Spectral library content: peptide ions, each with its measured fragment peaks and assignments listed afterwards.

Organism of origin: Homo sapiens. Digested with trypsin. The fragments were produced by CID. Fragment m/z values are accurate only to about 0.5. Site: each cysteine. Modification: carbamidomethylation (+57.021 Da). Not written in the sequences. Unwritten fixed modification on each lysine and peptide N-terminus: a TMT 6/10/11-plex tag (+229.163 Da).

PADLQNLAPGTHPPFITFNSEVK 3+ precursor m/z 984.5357
m=376.21 i=5.3 (y1)
m=475.35 i=5.4 (y2)
m=513.26 i=17.9 (b3)
m=691.39 i=5.9 (y4)
m=713.96 i=7.3 (b12-H2O(2+))
m=723.17 i=10.3 (b12(2+))
m=745.94 i=4.8
m=754.72 i=100.0 (y11(2+))
m=805.17 i=5.7
m=823.17 i=5.5 (y12(2+))
m=868.33 i=13.7 (b6)
m=869.34 i=4.9 (b6 isotope)
m=893.44 i=4.3
m=950.71 i=49.6 (y15(2+))
m=952.44 i=7.1 (y6)
m=953.42 i=6.6
m=954.58 i=4.0
m=964.16 i=7.3
m=967.14 i=6.1
m=972.87 i=5.0
m=1052.49 i=45.1 (b8)
m=1053.52 i=34.3
m=1054.73 i=11.3
m=1220.77 i=15.7
m=1239.56 i=4.6
m=1289.93 i=4.1
m=1307.69 i=4.3 (b11)
m=1308.81 i=5.3
m=1329.19 i=5.6
m=1362.58 i=5.1
m=1398.09 i=6.5
m=1399.62 i=5.7
m=1410.77 i=7.3 (y10)
m=1411.75 i=7.7 (y10 isotope)
m=1444.76 i=14.7 (b12)
m=1445.79 i=16.4 (b12 isotope)
m=1446.91 i=5.7
m=1507.86 i=21.8 (y11)
m=1508.83 i=28.2
m=1509.82 i=8.1
Probability: 0.99

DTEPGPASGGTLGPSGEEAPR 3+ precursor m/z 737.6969
m=272.11 i=11.5 (y2)
m=472.20 i=8.4 (y4)
m=519.12 i=11.2
m=575.13 i=42.7 (b3)
m=576.16 i=23.4
m=591.29 i=11.0 (b11-H2O(2+))
m=592.08 i=8.9
m=600.37 i=14.5 (b11(2+))
m=601.16 i=9.4
m=605.39 i=12.2
m=648.14 i=100.0
m=656.62 i=9.7 (b12(2+))
m=658.21 i=14.6 (y6)
m=661.30 i=19.6
m=676.94 i=16.7
m=685.21 i=20.6 (b13(2+))
m=686.06 i=28.8
m=693.25 i=10.0 (y15(2+))
m=694.28 i=10.0
m=703.04 i=8.6
m=705.31 i=12.0
m=706.54 i=10.0
m=711.26 i=25.9 (b5-H2O)
m=716.30 i=9.3
m=720.25 i=52.1
m=721.48 i=11.8
m=725.87 i=21.9
m=728.73 i=25.5
m=729.70 i=23.1
m=795.24 i=15.1
m=796.22 i=10.1
m=842.29 i=47.3 (y8)
m=843.24 i=34.3
m=847.67 i=15.7
m=897.38 i=8.6 (b7)
m=899.26 i=76.5 (y9)
m=900.32 i=62.0
m=901.44 i=9.5
m=969.23 i=13.7
m=970.97 i=15.5
Probability: 0.99